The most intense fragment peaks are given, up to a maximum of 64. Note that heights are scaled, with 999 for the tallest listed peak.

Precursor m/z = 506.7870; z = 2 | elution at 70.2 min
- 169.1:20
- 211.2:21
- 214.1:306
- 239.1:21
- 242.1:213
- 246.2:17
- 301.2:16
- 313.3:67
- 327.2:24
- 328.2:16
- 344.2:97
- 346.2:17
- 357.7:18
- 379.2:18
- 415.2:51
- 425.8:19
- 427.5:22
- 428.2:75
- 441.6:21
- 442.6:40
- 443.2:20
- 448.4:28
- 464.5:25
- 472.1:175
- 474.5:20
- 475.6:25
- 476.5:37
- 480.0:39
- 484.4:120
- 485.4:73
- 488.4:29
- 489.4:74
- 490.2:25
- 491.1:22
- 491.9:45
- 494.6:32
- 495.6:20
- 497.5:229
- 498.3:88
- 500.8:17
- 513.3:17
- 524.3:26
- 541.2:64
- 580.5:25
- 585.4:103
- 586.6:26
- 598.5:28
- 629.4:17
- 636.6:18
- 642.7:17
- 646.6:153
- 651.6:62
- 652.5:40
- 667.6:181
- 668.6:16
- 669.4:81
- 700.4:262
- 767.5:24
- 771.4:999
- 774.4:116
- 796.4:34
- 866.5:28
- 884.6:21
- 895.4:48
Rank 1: [+57.0215]-ALADLPEVK (0.80)
Neutral mass: 1011.559 Da
Annotation:
a2	214.1
b2	242.1
y2	246.2
b3	313.3
b4	428.2
y4	472.1
precursor-H2O++	497.5
y5	585.4
y6	700.4
b7	767.5
y7	771.4
y8	884.6

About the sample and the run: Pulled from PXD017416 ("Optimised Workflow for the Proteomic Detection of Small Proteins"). The sample material stems from Bacillus subtilis subsp. subtilis str. 168. The sample: strain: 168 trp+; material: cells; extract: Lys-C digest; method: LTQ Orbitrap Elite, CID. The fragmentation method was CID. Expect fragment mass errors of up to 0.5 m/z.